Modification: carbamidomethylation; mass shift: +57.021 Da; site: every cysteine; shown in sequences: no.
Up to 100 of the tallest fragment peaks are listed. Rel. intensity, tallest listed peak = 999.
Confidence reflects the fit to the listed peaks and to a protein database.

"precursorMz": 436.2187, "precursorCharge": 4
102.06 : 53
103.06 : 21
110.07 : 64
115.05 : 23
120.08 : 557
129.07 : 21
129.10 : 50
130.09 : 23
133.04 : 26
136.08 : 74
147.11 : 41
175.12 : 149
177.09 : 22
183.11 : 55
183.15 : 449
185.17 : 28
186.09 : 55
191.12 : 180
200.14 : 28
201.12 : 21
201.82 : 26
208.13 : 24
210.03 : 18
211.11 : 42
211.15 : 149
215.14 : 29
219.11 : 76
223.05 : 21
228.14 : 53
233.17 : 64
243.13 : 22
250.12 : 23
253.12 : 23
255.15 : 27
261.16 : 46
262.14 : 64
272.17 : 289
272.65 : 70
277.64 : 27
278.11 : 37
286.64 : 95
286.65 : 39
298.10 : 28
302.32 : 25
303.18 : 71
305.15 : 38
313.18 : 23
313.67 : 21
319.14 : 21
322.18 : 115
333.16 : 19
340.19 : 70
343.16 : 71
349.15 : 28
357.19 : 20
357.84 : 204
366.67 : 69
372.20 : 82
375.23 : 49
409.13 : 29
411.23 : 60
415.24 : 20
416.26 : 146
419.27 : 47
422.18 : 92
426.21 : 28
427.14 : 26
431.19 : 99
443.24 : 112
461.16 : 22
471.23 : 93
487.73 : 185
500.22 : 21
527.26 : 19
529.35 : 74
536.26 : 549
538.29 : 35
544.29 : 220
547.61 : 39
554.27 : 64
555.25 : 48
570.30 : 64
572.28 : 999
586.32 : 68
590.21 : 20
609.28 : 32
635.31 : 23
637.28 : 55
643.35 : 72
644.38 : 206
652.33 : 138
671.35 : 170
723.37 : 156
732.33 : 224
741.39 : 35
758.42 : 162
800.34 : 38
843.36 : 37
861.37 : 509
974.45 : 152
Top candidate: TNRAEVPIECHYPR
Confidence in the match: almost certain
Other candidates: none in contention
Modifications: only the fixed ones
Chemical formula: C74H116N24O23S
Monoisotopic mass: 1740.8366 Da
Intensity explained: 63%
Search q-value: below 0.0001
Species: Bos taurus
Precursor neutral mass: 1740.846 Da
Order taken from the database: N2-R3, H11-Y12
Matched peaks: 572.28 b5, 536.26 y8++, 861.37 y6, 183.15 internal PI-CO, 272.17 y2, 732.33 y5, 544.29 a5, 357.84 y8+++, 487.73 y7++, 671.35 b6, 974.45 y7, 175.12 y1, 211.15 internal PI, 443.24 b4, 431.19 y6++, 286.64 b5++, 471.23 internal NRAE, 422.18 y6-H2O++, 372.20 b3, 136.08 imm. Y, 643.35 a6, 340.19 internal PIE, 366.67 y5++, 110.07 imm. H, 554.27 b5-H2O, 637.28 internal PIECH, 102.06 imm. E, 555.25 b5-NH3, 286.65 y4++, 547.61 y13+++, 800.34 internal PIECHY, 843.36 y6-H2O, 215.14 internal IE-CO, 409.13 internal ECH-H2O, 426.21 b4-NH3, 298.10 internal CH, 277.64 b5-H2O++, 255.15 y2-NH3, 427.14 internal ECH, 133.04 imm. C(cam), 243.13 internal IE, 461.16 internal CHY, 500.22 internal PIEC, 415.24 a4, 590.21 internal ECHY, 357.19 internal RAE, 527.26 y8-H2O++

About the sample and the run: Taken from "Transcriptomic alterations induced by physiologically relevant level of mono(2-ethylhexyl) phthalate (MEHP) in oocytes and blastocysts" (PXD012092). Organism(s): Bos taurus. Sample details: material: in vitro matured oocytes (pool of 200). Protein cleavage by trypsin. Data acquired on Q Exactive.